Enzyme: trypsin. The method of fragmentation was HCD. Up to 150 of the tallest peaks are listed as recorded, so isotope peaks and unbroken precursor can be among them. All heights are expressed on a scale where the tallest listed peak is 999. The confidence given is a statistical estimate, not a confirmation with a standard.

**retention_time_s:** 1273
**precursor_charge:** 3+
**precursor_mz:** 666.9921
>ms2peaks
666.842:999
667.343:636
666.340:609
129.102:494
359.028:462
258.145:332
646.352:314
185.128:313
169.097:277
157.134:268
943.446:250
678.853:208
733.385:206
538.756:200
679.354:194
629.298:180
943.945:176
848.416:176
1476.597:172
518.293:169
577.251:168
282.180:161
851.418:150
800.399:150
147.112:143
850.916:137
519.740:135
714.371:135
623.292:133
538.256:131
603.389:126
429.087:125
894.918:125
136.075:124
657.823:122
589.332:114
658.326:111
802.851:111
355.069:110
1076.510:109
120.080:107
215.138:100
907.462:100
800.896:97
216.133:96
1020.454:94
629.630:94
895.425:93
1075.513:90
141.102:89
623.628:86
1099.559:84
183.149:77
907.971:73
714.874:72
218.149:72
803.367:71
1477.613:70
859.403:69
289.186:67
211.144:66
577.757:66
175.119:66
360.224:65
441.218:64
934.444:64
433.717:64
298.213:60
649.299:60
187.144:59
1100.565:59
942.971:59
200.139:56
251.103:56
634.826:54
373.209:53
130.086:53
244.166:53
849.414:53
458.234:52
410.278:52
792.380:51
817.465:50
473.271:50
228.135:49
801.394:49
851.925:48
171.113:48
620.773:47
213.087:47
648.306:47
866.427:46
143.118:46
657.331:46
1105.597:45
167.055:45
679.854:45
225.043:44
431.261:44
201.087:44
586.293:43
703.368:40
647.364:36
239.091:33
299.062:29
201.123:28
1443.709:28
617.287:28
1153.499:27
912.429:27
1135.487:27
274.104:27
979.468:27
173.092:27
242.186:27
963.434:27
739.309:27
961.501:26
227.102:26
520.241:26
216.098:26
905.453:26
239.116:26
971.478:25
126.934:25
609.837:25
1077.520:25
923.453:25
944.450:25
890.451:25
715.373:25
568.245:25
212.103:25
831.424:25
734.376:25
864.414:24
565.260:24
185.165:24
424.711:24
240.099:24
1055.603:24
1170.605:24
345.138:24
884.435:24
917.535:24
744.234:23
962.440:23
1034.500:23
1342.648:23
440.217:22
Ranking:
1) IPAIKPDEN[+0.9840]GDDSGASAAAAK: 98%
Elemental formula: C83H135N23O34; Error: +0.1 ppm; Bond coverage: 18 of 20; Observed mass: 1997.954 Da; Order taken from the database: P6-E8
Peak assignments: y1-H2O+ 129.102 | y1-NH3+ 130.086 | y1+ 147.112 | a2+ 183.149 | y2-H2O+ 200.139 | y2-NH3+ 201.123 | b2+ 211.144 | int(SGA) 216.098 | y5++ 216.133 | y2+ 218.149 | b3+ 282.180 | y3+ 289.186 | y4+ 360.224 | int(PAIK) 410.278 | y10++ 424.711 | y5+ 431.261 | y6+ 518.293 | y13++ 568.245 | y7+ 589.332 | b6-NH3+ 603.389 | y20+++ 629.298 | y20+++ M+1 629.630 | y8+ 646.352 | y9+ 733.385 | y17++ 802.851 | y10+ 848.416 | y10+ M+1 849.414 | y18++ 859.403 | y19++ 894.918 | y19++ M+1 895.425 | y20-H2O++ 934.444 | y20++ 943.446 | y20++ M+1 943.945 | y20++ M+2 944.450 | b9-H2O+ 961.501 | y11+ 963.434 | y12+ 1020.454 | y13+ 1135.487 | y16+ 1476.597 | y16+ M+1 1477.613